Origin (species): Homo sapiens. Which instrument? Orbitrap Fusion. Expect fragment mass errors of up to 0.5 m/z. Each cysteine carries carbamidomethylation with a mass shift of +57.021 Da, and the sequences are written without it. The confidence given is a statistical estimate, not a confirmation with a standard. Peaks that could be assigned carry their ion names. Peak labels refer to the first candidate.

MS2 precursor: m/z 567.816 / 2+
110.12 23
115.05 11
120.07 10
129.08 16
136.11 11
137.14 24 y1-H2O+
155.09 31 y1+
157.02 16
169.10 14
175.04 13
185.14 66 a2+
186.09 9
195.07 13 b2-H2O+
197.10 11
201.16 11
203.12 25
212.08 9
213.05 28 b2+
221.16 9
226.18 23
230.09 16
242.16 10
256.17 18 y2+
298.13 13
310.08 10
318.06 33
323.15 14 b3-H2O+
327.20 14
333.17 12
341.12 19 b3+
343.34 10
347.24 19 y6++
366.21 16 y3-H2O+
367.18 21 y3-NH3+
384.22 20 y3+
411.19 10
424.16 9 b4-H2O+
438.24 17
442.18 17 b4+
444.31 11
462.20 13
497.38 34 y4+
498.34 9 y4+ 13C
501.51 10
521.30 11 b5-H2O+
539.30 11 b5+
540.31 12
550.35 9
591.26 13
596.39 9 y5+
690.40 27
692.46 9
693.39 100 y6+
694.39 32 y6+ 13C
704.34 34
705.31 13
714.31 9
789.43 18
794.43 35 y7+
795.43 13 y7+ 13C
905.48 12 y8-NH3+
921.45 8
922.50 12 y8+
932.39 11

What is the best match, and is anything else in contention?
  DPQTPVLQTK(+8.01) 0.99

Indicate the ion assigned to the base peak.
m/z 693.39 represents y6+, namely the last 6 residues (PVLQTK), charge 1+.

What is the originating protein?
Targeting protein for Xklp2 (TPX2, Q9ULW0), residues 366 to 375.